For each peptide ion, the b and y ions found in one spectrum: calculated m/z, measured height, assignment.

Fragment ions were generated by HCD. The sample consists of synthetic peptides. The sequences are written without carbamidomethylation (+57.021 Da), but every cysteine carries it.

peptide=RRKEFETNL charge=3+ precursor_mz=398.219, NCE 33
  132.102 25 <y1>
  157.108 1 <b2++>
  221.156 6 <b3++>
  246.145 1 <y2>
  285.677 14 <b4++>
  313.210 4 <b2>
  359.211 10 <b5++>
  423.733 54 <b6++>
  441.304 2 <b3>
  474.257 27 <b7++>
  531.278 100 <b8++>
  570.347 2 <b4>
  846.458 1 <b6>

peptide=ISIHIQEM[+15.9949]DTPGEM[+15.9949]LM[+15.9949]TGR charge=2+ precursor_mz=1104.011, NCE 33
  175.119 4 <y1>
  201.123 3 <b2>
  232.140 9 <y2>
  333.188 12 <y3>
  451.266 100 <b4>
  480.223 4 <y4>
  564.350 57 <b5>
  692.409 22 <b6>
  740.343 9 <y6>
  821.452 23 <b7>
  947.411 21 <y16++>
  968.487 4 <b8>
  1003.953 3 <y17++>
  1023.460 32 <y9>
  1083.514 16 <b9>
  1124.507 19 <y10>
  1184.562 12 <b10>
  1239.534 4 <y11>

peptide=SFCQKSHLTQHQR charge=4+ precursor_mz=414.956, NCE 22
  175.119 1 <y1>
  220.622 2 <y3++>
  235.108 7 <b2>
  303.178 3 <y2>
  307.167 1 <y7+++>
  326.150 1 <b5++>
  335.175 1 <y5++>
  336.177 1 <y8+++>
  378.876 1 <y9+++>
  391.717 5 <y6++>
  395.138 1 <b3>
  421.562 4 <y10+++>
  438.195 1 <b7++>
  440.236 3 <y3>
  452.216 2 <b11+++>
  460.246 3 <y7++>
  474.905 100 <y11+++>
  494.737 1 <b8++>
  494.902 1 <b12+++>
  503.762 3 <y8++>
  523.928 15 <y12+++>
  567.810 3 <y9++>
  568.295 3 <y4>
  609.290 1 <b10++>
  631.839 1 <y10++>
  669.343 4 <y5>
  782.427 1 <y6>

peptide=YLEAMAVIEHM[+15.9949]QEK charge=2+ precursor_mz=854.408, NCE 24
  277.155 44 <b2>
  406.197 34 <b3>
  477.234 44 <b4>
  551.249 15 <y4>
  608.275 38 <b5>
  616.294 13 <y10++>
  651.813 46 <y11++>
  679.312 41 <b6>
  688.308 45 <y5>
  716.334 60 <y12++>
  716.834 49 <b12++>
  778.380 34 <b7>
  817.351 64 <y6>
  891.464 15 <b8>
  930.435 100 <y7>
  1029.503 87 <y8>
  1100.541 63 <y9>
  1157.566 11 <b10>
  1231.581 41 <y10>
  1304.601 12 <b11>

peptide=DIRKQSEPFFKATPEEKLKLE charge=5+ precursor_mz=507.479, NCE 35
  148.060 100 <y1>
  229.118 12 <b2>
  261.145 20 <y2>
  315.713 9 <y5++>
  321.190 12 <b5++>
  329.190 3 <y8+++>
  364.706 6 <b6++>
  380.234 14 <y6++>
  385.219 9 <b3>
  389.239 22 <y3>
  429.227 20 <b7++>
  444.755 2 <y7++>
  459.582 2 <b11+++>
  477.754 24 <b8++>
  483.261 5 <b12+++>
  493.282 67 <y8++>
  502.324 26 <y4>
  513.314 17 <b4>
  516.944 14 <b13+++>
  527.296 5 <y13+++>
  543.806 12 <y9++>
  549.295 5 <b14+++>
  551.288 27 <b9++>
  559.647 23 <y14+++>
  579.324 13 <y10++>
  592.309 9 <b15+++>
  624.822 16 <b10++>
  630.419 14 <y5>
  635.323 3 <b16+++>
  641.373 5 <b5>
  643.372 17 <y11++>
  688.870 6 <b11++>
  716.906 9 <y12++>
  724.388 6 <b12++>
  759.461 8 <y6>
  774.912 6 <b13++>
  838.967 7 <y14++>
  857.448 16 <b7>
  888.504 4 <y7>
  985.556 11 <y8>
  1157.641 3 <y10>

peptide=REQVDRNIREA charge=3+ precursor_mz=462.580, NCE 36
  207.608 6 <b3++>
  219.098 2 <y2>
  286.151 32 <b2>
  375.199 27 <y3>
  379.717 97 <y6++>
  392.707 33 <b6++>
  414.210 99 <b3>
  437.230 14 <y7++>
  449.728 67 <b7++>
  486.765 9 <y8++>
  488.283 34 <y4>
  506.270 49 <b8++>
  513.278 32 <b4>
  550.794 41 <y9++>
  584.321 4 <b9++>
  602.326 59 <y5>
  615.315 59 <y10++>
  628.305 100 <b5>
  1011.533 2 <b8>

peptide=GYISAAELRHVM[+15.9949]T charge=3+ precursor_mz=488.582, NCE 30
  120.066 25 <y1>
  221.092 26 <b2>
  267.101 16 <y2>
  334.176 4 <b3>
  366.169 5 <y3>
  421.208 1 <b4>
  486.750 15 <y8++>
  503.228 5 <y4>
  522.269 20 <y9++>
  565.785 100 <y10++>
  622.327 55 <y11++>
  659.329 5 <y5>
  772.413 8 <y6>
  901.456 8 <y7>
  972.493 8 <y8>
  1043.530 5 <y9>
  1130.562 4 <y10>

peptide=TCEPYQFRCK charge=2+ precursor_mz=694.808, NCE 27
  147.113 2 <y1>
  262.086 41 <b2>
  307.143 3 <y2>
  391.128 31 <b3>
  463.245 9 <y3>
  499.747 31 <y7++>
  564.269 15 <y8++>
  610.313 13 <y4>
  644.284 14 <y9++>
  738.372 10 <y5>
  779.303 2 <b6>
  901.435 3 <y6>
  998.488 100 <y7>
  1082.472 2 <b8>
  1127.530 29 <y8>

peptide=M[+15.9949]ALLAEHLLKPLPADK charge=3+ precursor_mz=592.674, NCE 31
  147.113 12 <y1>
  219.080 55 <b2>
  262.140 14 <y2>
  320.687 4 <y6++>
  332.164 49 <b3>
  333.177 8 <y3>
  384.734 4 <y7++>
  391.697 5 <b7++>
  430.230 62 <y4>
  445.248 4 <b4>
  448.239 2 <b8++>
  497.818 3 <y9++>
  516.285 1 <b5>
  543.314 3 <y5>
  566.348 30 <y10++>
  617.355 1 <b11++>
  630.869 12 <y11++>
  640.366 62 <y6>
  645.328 4 <b6>
  666.388 62 <y12++>
  722.930 100 <y13++>
  757.942 1 <b14++>
  768.461 25 <y7>
  779.472 72 <y14++>
  782.387 3 <b7>
  814.990 23 <y15++>
  881.545 28 <y8>
  895.471 3 <b8>
  994.630 15 <y9>
  1008.555 3 <b9>
  1131.688 6 <y10>
  1260.731 2 <y11>
  1331.768 1 <y12>

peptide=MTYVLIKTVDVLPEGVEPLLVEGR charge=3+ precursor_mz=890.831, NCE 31
  175.119 15 <y1>
  232.140 14 <y2>
  233.095 7 <b2>
  361.183 13 <y3>
  392.240 5 <y7++>
  396.159 8 <b3>
  460.251 13 <y4>
  495.227 15 <b4>
  525.307 4 <b9++>
  573.336 10 <y5>
  582.820 5 <b10++>
  608.311 21 <b5>
  647.854 31 <y12++>
  686.420 5 <y6>
  704.396 4 <y13++>
  721.395 13 <b6>
  783.472 100 <y7>
  849.490 4 <b7>
  912.515 37 <y8>
  950.538 4 <b8>
  1011.583 12 <y9>
  1068.605 43 <y10>
  1164.633 16 <b10>
  1197.647 14 <y11>
  1220.176 4 <b22++>
  1263.702 7 <b11>
  1294.700 63 <y12>
  1376.786 5 <b12>

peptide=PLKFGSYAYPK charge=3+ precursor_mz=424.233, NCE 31
  147.113 45 <y1>
  211.144 16 <b2>
  244.166 100 <y2>
  339.239 5 <b3>
  397.216 7 <b7++>
  407.229 30 <y3>
  432.734 5 <b8++>
  478.266 36 <y4>
  530.777 19 <y9++>
  587.319 17 <y10++>
  641.329 10 <y5>
  728.361 6 <y6>
  785.383 16 <y7>
  864.461 16 <b8>
  932.451 28 <y8>

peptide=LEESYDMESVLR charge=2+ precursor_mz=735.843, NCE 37
  175.119 49 <y1>
  243.134 88 <b2>
  288.203 14 <y2>
  372.177 8 <b3>
  387.271 9 <y3>
  459.209 2 <b4>
  474.303 49 <y4>
  603.346 34 <y5>
  734.387 100 <y6>
  849.413 79 <y7>
  1012.477 46 <y8>
  1099.509 75 <y9>
  1228.551 67 <y10>
  1357.594 14 <y11>